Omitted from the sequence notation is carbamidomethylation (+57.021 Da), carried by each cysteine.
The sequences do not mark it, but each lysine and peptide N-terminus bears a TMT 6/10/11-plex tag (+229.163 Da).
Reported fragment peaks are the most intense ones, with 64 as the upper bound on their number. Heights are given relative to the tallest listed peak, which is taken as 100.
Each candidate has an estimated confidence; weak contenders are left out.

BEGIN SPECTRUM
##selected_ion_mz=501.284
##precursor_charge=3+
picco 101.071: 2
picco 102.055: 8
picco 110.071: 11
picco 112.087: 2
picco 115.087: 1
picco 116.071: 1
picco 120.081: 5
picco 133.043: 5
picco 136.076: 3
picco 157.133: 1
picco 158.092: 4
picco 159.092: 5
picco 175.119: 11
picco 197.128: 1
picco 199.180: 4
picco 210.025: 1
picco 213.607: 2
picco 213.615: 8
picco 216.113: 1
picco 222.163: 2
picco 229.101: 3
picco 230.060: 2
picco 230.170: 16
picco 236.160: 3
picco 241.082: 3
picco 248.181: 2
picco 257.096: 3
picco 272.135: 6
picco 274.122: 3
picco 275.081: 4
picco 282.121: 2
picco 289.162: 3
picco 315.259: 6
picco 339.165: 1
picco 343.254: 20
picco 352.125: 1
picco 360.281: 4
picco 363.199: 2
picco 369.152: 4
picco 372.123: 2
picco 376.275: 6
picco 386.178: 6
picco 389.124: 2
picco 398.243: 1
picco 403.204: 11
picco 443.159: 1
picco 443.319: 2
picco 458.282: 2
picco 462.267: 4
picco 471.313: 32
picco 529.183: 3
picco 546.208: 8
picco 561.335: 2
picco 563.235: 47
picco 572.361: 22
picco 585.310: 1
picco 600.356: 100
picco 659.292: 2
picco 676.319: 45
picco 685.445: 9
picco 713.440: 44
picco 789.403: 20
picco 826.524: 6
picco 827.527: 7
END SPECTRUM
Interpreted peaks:
- b3, 600.356
- y4, 563.235
- y5, 676.319
- b4, 713.440
- b2, 471.313
- a3, 572.361
- y6, 789.403
- b1, 343.254
- tag ion, 230.170
- y3, 403.204
- y1, 175.119
- a4, 685.445
- immonium E, 102.055
- y4-NH3, 546.208
- b5, 826.524
- a1, 315.259
- y3-NH3, 386.178
- y2-NH3, 272.135
- immonium C(cam), 133.043
- int(CN), 275.081
- y1-NH3, 158.092
- y2, 289.162
- int(LC), 274.122
- immonium R-NH3, 112.087
- y5-NH3, 659.292
- a2, 443.319
- immonium Q, 101.071
- int(CNN), 389.124
- y4^2, 282.121
Candidate peptides:
1. LQELLLCNNR [0.99]
Intensity explained: 81%
Cleavages seen: 9 of 9
Protein's organism: Homo sapiens
Stretches of unproven order: none

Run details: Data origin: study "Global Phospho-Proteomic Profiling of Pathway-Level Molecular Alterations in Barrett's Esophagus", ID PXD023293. Sample: Homo sapiens. Experimental condition: material: esophageal biopsy; multiplexed: Barrett's esophagus, paired adjacent normal and non-Barrett's control biopsies. For digestion, trypsin was used. The instrument used was Q Exactive HF-X. Where isotope peaks gave a fragment's charge, it was converted to its singly charged m/z.